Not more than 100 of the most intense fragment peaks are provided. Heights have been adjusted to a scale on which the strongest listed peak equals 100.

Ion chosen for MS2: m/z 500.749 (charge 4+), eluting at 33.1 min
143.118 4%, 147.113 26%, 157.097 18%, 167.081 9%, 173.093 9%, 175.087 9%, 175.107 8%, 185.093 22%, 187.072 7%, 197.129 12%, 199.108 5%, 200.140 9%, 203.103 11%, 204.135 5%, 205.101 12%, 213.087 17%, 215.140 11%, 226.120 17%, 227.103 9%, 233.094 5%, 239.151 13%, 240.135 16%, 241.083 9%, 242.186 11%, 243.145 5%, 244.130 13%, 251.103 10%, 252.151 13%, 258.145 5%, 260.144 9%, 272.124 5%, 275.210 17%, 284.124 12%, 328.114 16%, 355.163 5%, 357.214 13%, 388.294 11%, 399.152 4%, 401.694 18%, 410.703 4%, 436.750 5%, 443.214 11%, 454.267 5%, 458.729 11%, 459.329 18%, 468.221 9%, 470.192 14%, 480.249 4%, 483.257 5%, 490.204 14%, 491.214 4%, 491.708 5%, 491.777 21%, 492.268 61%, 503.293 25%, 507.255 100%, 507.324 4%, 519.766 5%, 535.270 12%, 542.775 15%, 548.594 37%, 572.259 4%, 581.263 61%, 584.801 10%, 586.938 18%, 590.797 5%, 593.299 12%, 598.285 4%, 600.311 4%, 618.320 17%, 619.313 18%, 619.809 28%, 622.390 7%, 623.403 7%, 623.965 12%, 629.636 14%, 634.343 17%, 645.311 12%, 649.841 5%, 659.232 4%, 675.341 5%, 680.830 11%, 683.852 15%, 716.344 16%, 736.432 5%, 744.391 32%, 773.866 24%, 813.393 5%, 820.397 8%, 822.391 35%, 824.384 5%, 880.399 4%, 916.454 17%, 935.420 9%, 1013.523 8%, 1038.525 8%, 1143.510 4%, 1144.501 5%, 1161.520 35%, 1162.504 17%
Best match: IKDPDAAKPEDW[Oxidation]DERAK, probability 90%
Modified residues: oxidation on W12 | Chemical formula: C86H134N24O31 | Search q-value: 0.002 | Source protein: Calreticulin (Calr, P14211) | Residues: 208-224
Fragment assignments: 147.113 y1 | 503.293 y4 | 252.151 y4^2+ | 618.320 y5 | 820.397 y6 | 410.703 y6^2+ | 935.420 y7 | 1161.520 y9 | 581.263 y9^2+ | 645.311 y10^2+ | 680.830 y11^2+ | 716.344 y12^2+ | 773.866 y13^2+ | 822.391 y14^2+ | 548.594 y14^3+ | 586.938 y15^3+ | 629.636 y16^3+ | 242.186 b2 | 357.214 b3 | 454.267 b4 | 590.797 b11^2+ | 200.140 y2-18 | 243.145 y4-18^2+ | 600.311 y5-18 | 401.694 y6-18^2+ | 1143.510 y9-18 | 1144.501 y9-17 | 572.259 y9-18^2+ | 284.124 int(PDA) | 328.114 int(DPD) | 355.163 int(PDAA) | 399.152 int(DPDA) | 483.257 int(PDAAK) | 659.232 int(PEDW[Oxidation]D)

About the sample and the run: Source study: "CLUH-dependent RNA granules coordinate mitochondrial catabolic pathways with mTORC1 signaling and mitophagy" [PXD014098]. Sample from Mus musculus. Experimental condition: material: primary hepatocytes; genotype: liver-specific Cluh knockout. The proteins were cleaved with trypsin. Precursors were fragmented using HCD; instrument: Q Exactive.